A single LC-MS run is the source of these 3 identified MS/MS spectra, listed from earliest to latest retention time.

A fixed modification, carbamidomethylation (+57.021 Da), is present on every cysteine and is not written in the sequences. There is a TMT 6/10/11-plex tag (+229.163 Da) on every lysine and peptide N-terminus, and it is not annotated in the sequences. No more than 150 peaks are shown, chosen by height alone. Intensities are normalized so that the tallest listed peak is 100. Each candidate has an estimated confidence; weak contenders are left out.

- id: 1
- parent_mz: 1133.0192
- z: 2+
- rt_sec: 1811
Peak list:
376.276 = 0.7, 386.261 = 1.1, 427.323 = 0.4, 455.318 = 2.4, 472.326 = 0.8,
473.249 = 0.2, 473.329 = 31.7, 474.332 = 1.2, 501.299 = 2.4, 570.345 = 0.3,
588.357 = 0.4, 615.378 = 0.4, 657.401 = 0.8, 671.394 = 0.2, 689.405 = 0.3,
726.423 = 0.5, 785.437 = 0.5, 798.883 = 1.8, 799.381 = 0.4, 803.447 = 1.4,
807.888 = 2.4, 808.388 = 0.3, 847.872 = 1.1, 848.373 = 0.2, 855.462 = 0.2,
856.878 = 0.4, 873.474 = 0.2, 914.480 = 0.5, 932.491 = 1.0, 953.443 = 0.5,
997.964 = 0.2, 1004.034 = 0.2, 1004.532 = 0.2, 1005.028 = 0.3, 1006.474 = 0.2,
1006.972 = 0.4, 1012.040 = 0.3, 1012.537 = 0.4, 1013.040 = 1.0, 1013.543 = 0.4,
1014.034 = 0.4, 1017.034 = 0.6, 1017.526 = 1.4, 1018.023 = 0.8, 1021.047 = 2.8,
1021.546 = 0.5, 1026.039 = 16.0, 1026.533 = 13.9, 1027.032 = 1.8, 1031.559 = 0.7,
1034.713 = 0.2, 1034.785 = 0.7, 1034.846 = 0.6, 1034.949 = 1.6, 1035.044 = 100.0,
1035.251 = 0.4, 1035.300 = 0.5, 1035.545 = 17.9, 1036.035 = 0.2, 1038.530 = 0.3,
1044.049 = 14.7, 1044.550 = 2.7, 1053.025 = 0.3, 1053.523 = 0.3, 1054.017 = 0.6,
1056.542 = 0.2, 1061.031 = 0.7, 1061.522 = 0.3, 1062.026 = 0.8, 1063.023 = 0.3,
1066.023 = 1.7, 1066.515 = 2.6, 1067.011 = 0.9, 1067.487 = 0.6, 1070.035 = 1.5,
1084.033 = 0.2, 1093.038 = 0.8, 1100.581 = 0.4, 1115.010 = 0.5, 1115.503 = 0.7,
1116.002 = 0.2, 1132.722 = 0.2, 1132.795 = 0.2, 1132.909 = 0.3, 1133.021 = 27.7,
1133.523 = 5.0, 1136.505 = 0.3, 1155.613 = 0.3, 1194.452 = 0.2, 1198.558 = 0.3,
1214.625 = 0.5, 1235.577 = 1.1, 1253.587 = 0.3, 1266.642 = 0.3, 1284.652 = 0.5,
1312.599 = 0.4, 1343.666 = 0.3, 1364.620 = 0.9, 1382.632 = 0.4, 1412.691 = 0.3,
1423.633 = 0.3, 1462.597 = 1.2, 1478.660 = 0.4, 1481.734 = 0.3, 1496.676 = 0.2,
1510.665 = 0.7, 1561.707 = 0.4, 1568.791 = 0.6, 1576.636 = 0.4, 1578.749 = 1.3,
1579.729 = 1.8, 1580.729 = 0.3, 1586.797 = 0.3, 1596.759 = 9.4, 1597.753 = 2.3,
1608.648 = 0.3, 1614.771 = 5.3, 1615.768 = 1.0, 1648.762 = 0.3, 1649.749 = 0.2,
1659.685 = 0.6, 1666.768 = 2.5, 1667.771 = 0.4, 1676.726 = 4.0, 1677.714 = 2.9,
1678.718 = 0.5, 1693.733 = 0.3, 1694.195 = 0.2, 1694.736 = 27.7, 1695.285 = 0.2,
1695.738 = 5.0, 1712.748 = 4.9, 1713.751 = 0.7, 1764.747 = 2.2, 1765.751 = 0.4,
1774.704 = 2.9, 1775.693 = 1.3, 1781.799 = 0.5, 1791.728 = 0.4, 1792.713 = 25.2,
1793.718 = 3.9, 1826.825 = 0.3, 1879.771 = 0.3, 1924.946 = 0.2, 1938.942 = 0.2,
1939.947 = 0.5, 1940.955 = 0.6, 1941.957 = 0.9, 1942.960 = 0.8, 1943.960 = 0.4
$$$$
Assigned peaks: 376.276 -> y1, 455.318 -> y2-18, 473.329 -> y2, 474.332 -> y2 iso1, 501.299 -> b2, 570.345 -> y3-18, 588.357 -> y3, 657.401 -> b3, 671.394 -> y4-18, 689.405 -> y4, 726.423 -> b4-98, 785.437 -> y5-18, 803.447 -> y5, 847.872 -> b12-98(2+), 848.373 -> b12-98(2+) iso1, 855.462 -> b5-98, 914.480 -> y6-18, 932.491 -> y6, 953.443 -> b5, 1031.559 -> y7, 1067.487 -> b6, 1084.033 -> prec-98(2+), 1100.581 -> y8-98, 1133.021 -> prec(2+), 1133.523 -> prec(2+) iso1, 1136.505 -> b7-98, 1198.558 -> y8, 1214.625 -> y9-98, 1235.577 -> b8-98, 1312.599 -> y9, 1343.666 -> y10-98, 1364.620 -> b9-98, 1423.633 -> y10-18, 1462.597 -> b9, 1478.660 -> b10-98, 1510.665 -> y11-98, 1576.636 -> b10, 1608.648 -> y11, 1659.685 -> b11-18, 1666.768 -> y12-98, 1667.771 -> y12-98 iso1, 1694.736 -> b12-98, 1695.738 -> b12-98 iso1, 1764.747 -> y12, 1765.751 -> y12 iso1, 1774.704 -> b12-18, 1775.693 -> b12-18 iso1, 1781.799 -> y13-98, 1792.713 -> b12, 1793.718 -> b12 iso1, 1879.771 -> y13
Sequence: RDRS(+79.97)ENS(+79.97)VENTDPK (probable, 90%)
Mass error: -0.1 ppm | Explained intensity: 39% | Organism: Plasmodium falciparum

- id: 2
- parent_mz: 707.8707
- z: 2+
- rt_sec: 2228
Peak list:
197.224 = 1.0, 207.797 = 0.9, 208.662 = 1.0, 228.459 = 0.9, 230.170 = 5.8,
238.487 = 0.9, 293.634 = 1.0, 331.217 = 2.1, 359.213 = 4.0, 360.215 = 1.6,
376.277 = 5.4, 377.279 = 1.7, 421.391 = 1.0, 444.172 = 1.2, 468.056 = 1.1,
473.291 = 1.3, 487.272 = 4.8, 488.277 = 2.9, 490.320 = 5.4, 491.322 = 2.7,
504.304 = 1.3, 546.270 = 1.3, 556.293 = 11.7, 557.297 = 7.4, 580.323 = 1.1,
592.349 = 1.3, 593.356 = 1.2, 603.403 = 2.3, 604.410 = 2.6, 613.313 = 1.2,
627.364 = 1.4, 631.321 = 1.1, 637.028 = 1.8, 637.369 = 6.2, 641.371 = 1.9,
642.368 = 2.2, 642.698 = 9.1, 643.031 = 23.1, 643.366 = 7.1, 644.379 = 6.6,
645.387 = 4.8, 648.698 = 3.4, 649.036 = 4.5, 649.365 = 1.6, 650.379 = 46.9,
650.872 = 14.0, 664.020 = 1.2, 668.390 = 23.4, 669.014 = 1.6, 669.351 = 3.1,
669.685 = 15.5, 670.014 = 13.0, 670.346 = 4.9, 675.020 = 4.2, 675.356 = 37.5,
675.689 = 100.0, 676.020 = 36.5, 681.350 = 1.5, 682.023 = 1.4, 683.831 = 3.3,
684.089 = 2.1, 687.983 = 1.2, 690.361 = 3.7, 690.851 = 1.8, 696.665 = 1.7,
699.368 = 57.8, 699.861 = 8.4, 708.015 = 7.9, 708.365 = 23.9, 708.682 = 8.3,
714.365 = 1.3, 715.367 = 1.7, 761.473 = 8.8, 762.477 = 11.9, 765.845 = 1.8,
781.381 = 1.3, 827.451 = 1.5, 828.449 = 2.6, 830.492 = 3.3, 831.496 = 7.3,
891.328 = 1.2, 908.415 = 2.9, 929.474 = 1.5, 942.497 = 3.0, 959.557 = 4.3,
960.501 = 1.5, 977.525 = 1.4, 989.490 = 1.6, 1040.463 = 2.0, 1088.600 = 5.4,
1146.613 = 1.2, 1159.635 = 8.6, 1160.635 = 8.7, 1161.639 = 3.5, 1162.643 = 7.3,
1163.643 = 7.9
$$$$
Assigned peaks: 230.170 -> intact tag, 331.217 -> a1, 359.213 -> b1, 360.215 -> b1 iso1, 376.277 -> y1, 377.279 -> y1 iso1, 473.291 -> y2-17, 487.272 -> b2, 488.277 -> b2 iso1, 490.320 -> y2, 491.322 -> y2 iso1, 556.293 -> b3-98, 557.297 -> b3-98 iso1, 603.403 -> y3, 613.313 -> b4-98, 714.365 -> b5-98, 761.473 -> y5, 827.451 -> b6-98, 830.492 -> y6-98
Sequence: EQS(+79.97)GTINK (probable, 95%)
Mass error: -0.1 ppm | Explained intensity: 11% | Organism: Plasmodium falciparum

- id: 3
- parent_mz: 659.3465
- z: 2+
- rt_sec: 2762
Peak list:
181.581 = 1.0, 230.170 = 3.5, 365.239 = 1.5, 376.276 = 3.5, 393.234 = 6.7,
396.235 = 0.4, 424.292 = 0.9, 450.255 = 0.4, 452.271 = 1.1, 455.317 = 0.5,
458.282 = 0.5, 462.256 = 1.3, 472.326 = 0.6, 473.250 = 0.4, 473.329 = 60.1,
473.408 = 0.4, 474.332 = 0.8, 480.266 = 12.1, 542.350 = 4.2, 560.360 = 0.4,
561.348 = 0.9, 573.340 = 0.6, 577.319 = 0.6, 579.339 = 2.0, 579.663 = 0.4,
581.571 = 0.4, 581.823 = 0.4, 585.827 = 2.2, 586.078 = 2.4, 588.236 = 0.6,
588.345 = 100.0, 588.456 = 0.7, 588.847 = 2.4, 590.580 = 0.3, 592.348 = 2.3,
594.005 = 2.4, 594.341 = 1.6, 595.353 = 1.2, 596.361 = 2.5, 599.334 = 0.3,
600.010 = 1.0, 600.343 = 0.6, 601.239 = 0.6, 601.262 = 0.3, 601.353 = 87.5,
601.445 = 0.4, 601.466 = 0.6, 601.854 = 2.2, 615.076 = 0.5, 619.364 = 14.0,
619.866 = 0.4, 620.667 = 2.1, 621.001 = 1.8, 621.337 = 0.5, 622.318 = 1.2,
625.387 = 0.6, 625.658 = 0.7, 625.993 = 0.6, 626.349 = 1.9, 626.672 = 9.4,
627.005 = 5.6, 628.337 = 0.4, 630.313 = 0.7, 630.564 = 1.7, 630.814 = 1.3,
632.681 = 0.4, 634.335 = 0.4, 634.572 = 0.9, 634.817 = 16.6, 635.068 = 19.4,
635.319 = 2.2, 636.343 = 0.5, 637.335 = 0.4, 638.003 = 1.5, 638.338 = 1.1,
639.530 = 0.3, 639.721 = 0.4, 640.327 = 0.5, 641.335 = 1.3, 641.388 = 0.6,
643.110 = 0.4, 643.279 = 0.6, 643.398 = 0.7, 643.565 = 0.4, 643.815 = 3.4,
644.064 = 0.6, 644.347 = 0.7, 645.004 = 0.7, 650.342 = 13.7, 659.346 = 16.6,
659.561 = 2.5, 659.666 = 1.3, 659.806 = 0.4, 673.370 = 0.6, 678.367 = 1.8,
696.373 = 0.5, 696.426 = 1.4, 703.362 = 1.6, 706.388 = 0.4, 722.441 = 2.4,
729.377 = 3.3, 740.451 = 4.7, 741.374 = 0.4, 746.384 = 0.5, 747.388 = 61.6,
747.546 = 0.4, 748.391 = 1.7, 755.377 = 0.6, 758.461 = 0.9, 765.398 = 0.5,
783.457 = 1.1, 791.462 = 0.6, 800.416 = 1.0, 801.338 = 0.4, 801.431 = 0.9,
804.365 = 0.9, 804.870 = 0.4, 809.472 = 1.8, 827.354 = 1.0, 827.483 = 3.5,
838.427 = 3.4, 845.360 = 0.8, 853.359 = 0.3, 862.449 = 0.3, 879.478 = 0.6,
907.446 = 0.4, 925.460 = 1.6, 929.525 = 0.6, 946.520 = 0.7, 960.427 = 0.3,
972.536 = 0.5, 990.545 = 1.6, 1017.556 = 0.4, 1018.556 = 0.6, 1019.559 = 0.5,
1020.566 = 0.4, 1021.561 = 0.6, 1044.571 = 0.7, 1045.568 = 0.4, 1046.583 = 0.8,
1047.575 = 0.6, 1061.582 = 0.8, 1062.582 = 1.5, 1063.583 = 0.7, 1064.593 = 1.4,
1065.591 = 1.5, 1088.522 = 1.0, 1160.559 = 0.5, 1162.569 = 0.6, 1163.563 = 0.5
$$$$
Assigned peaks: 230.170 -> intact tag, 365.239 -> a1, 376.276 -> y1, 393.234 -> b1, 452.271 -> a2, 455.317 -> y2-18, 462.256 -> b2-18, 473.329 -> y2, 474.332 -> y2 iso1, 480.266 -> b2, 542.350 -> y3-98, 577.319 -> b3, 622.318 -> y3-18, 640.327 -> y3, 643.398 -> y4-98, 650.342 -> prec-18(2+), 659.346 -> prec(2+), 678.367 -> b4, 740.451 -> y5-98, 741.374 -> y4, 747.388 -> b5-98, 748.391 -> b5-98 iso1, 827.354 -> b5-18, 827.483 -> y6-98, 838.427 -> y5, 845.360 -> b5, 907.446 -> y6-18, 925.460 -> y6
Sequence: YSPTS(+79.97)PK (confident, 99%)
Mass error: +0.1 ppm | Explained intensity: 37% | Organism: Plasmodium falciparum

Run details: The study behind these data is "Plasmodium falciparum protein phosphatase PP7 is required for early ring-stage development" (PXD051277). Taxonomy: Plasmodium falciparum 3D7. Conditions of this sample: strain: 3D7 DiCre PP7-HA:loxP; material: schizonts (saponin-lysed parasite pellet); medium: RPMI 1640 with Albumax II in human erythrocytes; extract: SMOAC phosphopeptide enrichment, basic reversed-phase fractionation; tmt channels: vehicle (DMSO) vs rapamycin-induced PP7 disruption, 5 each; fraction: fraction 4. The proteins underwent trypsin digestion. Instrument: Orbitrap Eclipse (fragmentation by CID).